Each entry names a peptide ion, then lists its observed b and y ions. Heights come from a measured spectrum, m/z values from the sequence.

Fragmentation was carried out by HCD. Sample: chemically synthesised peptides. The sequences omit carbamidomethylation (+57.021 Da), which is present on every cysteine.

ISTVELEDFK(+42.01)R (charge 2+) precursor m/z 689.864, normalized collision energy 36
Masse 175.119 Int. 2400 "y1"
Masse 201.123 Int. 2900 "b2"
Masse 302.171 Int. 600 "b3"
Masse 345.224 Int. 900 "y2"
Masse 401.239 Int. 200 "b4"
Masse 492.293 Int. 5898 "y3"
Masse 530.282 Int. 200 "b5"
Masse 607.320 Int. 3899 "y4"
Masse 736.362 Int. 5601 "y5"
Masse 849.446 Int. 7598 "y6"
Masse 978.489 Int. 10000 "y7"
Masse 1077.557 Int. 3301 "y8"
Masse 1178.605 Int. 2200 "y9"
Masse 1265.637 Int. 2400 "y10"

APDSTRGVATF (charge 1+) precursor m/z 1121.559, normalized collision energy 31
Masse 628.305 Int. 1899 "b6"
Masse 650.362 Int. 300 "y6"
Masse 685.326 Int. 300 "b7"
Masse 784.395 Int. 300 "b8"
Masse 838.442 Int. 10000 "y8"
Masse 855.432 Int. 400 "b9"
Masse 953.469 Int. 2600 "y9"
Masse 956.480 Int. 1000 "b10"

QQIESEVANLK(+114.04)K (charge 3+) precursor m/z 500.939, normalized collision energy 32
Masse 147.113 Int. 3899 "y1"
Masse 257.124 Int. 2400 "b2"
Masse 370.208 Int. 1400 "b3"
Masse 389.251 Int. 5098 "y2"
Masse 499.251 Int. 2300 "b4"
Masse 502.335 Int. 2300 "y3"
Masse 586.283 Int. 1200 "b5"
Masse 616.378 Int. 5601 "y4"
Masse 677.852 Int. 1700 "b11²⁺"
Masse 687.415 Int. 10000 "y5"
Masse 715.326 Int. 5400 "b6"
Masse 786.483 Int. 2200 "y6"
Masse 814.394 Int. 1200 "b7"

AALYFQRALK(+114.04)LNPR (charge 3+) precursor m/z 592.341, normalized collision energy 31
Masse 143.081 Int. 900 "b2"
Masse 175.119 Int. 100 "y1"
Masse 256.166 Int. 1000 "b3"
Masse 272.172 Int. 300 "y2"
Masse 371.222 Int. 100 "y5²⁺"
Masse 386.215 Int. 200 "y3"
Masse 419.229 Int. 100 "b4"
Masse 499.299 Int. 600 "y4"
Masse 541.333 Int. 500 "y8²⁺"
Masse 605.362 Int. 1700 "y9²⁺"
Masse 678.897 Int. 7402 "y10²⁺"
Masse 741.437 Int. 400 "y5"
Masse 752.425 Int. 300 "b12²⁺"
Masse 760.428 Int. 10000 "y11²⁺"
Masse 816.970 Int. 4399 "y12²⁺"
Masse 852.489 Int. 700 "y13²⁺"
Masse 854.521 Int. 100 "y6"
Masse 921.494 Int. 100 "b8"
Masse 925.558 Int. 100 "y7"

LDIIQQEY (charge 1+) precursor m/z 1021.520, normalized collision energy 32
Masse 182.081 Int. 1600 "y1"
Masse 229.118 Int. 2700 "b2"
Masse 311.124 Int. 600 "y2"
Masse 342.202 Int. 10000 "b3"
Masse 439.182 Int. 700 "y3"
Masse 455.286 Int. 2000 "b4"
Masse 567.241 Int. 300 "y4"
Masse 583.345 Int. 900 "b5"
Masse 711.404 Int. 600 "b6"
Masse 840.446 Int. 500 "b7"

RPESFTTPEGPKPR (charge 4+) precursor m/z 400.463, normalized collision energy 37
Masse 175.119 Int. 1600 "y1"
Masse 249.163 Int. 300 "y4²⁺"
Masse 254.161 Int. 4600 "b2"
Masse 260.817 Int. 200 "y7³⁺"
Masse 272.172 Int. 3301 "y2"
Masse 277.674 Int. 2400 "y5²⁺"
Masse 342.195 Int. 900 "y6²⁺"
Masse 359.680 Int. 200 "b6²⁺"
Masse 383.204 Int. 4099 "b3"
Masse 390.722 Int. 8599 "y7²⁺"
Masse 441.246 Int. 1100 "y8²⁺"
Masse 470.236 Int. 6299 "b4"
Masse 491.769 Int. 200 "y9²⁺"
Masse 497.319 Int. 2400 "y4"
Masse 554.341 Int. 10000 "y5"
Masse 600.288 Int. 200 "b11²⁺"
Masse 617.304 Int. 1500 "b5"
Masse 683.383 Int. 4399 "y6"
Masse 718.352 Int. 200 "b6"
Masse 780.436 Int. 4099 "y7"
Masse 881.484 Int. 200 "y8"

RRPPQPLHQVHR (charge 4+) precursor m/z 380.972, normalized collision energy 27
Masse 156.593 Int. 274 "y2²⁺"
Masse 175.119 Int. 2739 "y1"
Masse 206.127 Int. 274 "y3²⁺"
Masse 254.161 Int. 411 "b4²⁺"
Masse 270.156 Int. 548 "y4²⁺"
Masse 312.178 Int. 3013 "y2"
Masse 318.190 Int. 1233 "b5²⁺"
Masse 328.195 Int. 1644 "b8³⁺"
Masse 338.686 Int. 822 "y5²⁺"
Masse 366.717 Int. 548 "b6²⁺"
Masse 370.881 Int. 2876 "b9³⁺"
Masse 371.209 Int. 1370 "y9³⁺"
Masse 403.560 Int. 274 "y10³⁺"
Masse 403.904 Int. 411 "b10³⁺"
Masse 410.262 Int. 411 "b3"
Masse 411.246 Int. 4385 "y3"
Masse 423.259 Int. 8218 "b7²⁺"
Masse 443.754 Int. 959 "y7²⁺"
Masse 449.590 Int. 548 "b11³⁺"
Masse 455.593 Int. 274 "y11³⁺"
Masse 491.788 Int. 10000 "b8²⁺"
Masse 539.305 Int. 3835 "y4"
Masse 555.818 Int. 1096 "b9²⁺"
Masse 556.310 Int. 959 "y9²⁺"
Masse 605.352 Int. 959 "b10²⁺"
Masse 676.364 Int. 411 "y5"

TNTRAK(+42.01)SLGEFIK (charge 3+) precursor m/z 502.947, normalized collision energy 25
Masse 147.113 Int. 700 "y1"
Masse 216.098 Int. 1300 "b2"
Masse 260.197 Int. 300 "y2"
Masse 353.710 Int. 400 "y6²⁺"
Masse 357.698 Int. 700 "b6²⁺"
Masse 401.214 Int. 400 "b7²⁺"
Masse 407.265 Int. 300 "y3"
Masse 457.756 Int. 200 "b8²⁺"
Masse 482.279 Int. 400 "y8²⁺"
Masse 517.798 Int. 100 "y9²⁺"
Masse 536.308 Int. 200 "y4"
Masse 544.284 Int. 400 "b5"
Masse 550.788 Int. 200 "b10²⁺"
Masse 593.329 Int. 3501 "y5"
Masse 595.848 Int. 1300 "y10²⁺"
Masse 624.323 Int. 300 "b11²⁺"
Masse 646.372 Int. 10000 "y11²⁺"
Masse 703.394 Int. 5200 "y12²⁺"
Masse 706.413 Int. 1200 "y6"
Masse 714.389 Int. 300 "b6"
Masse 793.445 Int. 2400 "y7"
Masse 801.421 Int. 500 "b7"
Masse 1034.588 Int. 100 "y9"

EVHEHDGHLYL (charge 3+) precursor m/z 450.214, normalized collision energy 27
Masse 132.102 Int. 4482 "y1"
Masse 229.118 Int. 345 "b2"
Masse 295.165 Int. 4138 "y2"
Masse 316.643 Int. 172 "b5²⁺"
Masse 366.177 Int. 345 "b3"
Masse 471.197 Int. 10000 "b8²⁺"
Masse 492.233 Int. 345 "y8²⁺"
Masse 495.220 Int. 1035 "b4"
Masse 527.739 Int. 4482 "b9²⁺"
Masse 560.762 Int. 2241 "y9²⁺"
Masse 609.270 Int. 1552 "b10²⁺"
Masse 717.357 Int. 345 "y6"
Masse 747.306 Int. 345 "b6"
Masse 804.327 Int. 517 "b7"
Masse 941.386 Int. 1207 "b8"

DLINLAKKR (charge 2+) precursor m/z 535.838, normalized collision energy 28
Masse 175.119 Int. 5127 "y1"
Masse 229.118 Int. 5386 "b2"
Masse 303.214 Int. 1410 "y2"
Masse 342.202 Int. 2051 "b3"
Masse 365.240 Int. 1794 "y6²⁺"
Masse 421.782 Int. 6538 "y7²⁺"
Masse 431.309 Int. 1154 "y3"
Masse 456.245 Int. 1410 "b4"
Masse 478.324 Int. 4744 "y8²⁺"
Masse 502.346 Int. 4487 "y4"
Masse 569.329 Int. 1154 "b5"
Masse 615.430 Int. 2435 "y5"
Masse 729.473 Int. 10000 "y6"
Masse 842.557 Int. 3333 "y7"

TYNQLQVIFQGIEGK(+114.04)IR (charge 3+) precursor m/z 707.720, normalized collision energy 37
Masse 175.119 Int. 1500 "y1"
Masse 265.118 Int. 1400 "b2"
Masse 288.203 Int. 600 "y2"
Masse 379.161 Int. 600 "b3"
Masse 507.220 Int. 1100 "b4"
Masse 530.341 Int. 500 "y3"
Masse 587.362 Int. 5601 "y4"
Masse 620.304 Int. 1000 "b5"
Masse 716.405 Int. 7700 "y5"
Masse 748.362 Int. 1000 "b6"
Masse 829.489 Int. 1801 "y6"
Masse 847.431 Int. 1300 "b7"
Masse 886.510 Int. 10000 "y7"
Masse 960.515 Int. 400 "b8"
Masse 1014.569 Int. 3401 "y8"
Masse 1161.637 Int. 4800 "y9"
Masse 1274.722 Int. 2000 "y10"
Masse 1373.790 Int. 800 "y11"
Masse 1501.849 Int. 400 "y12"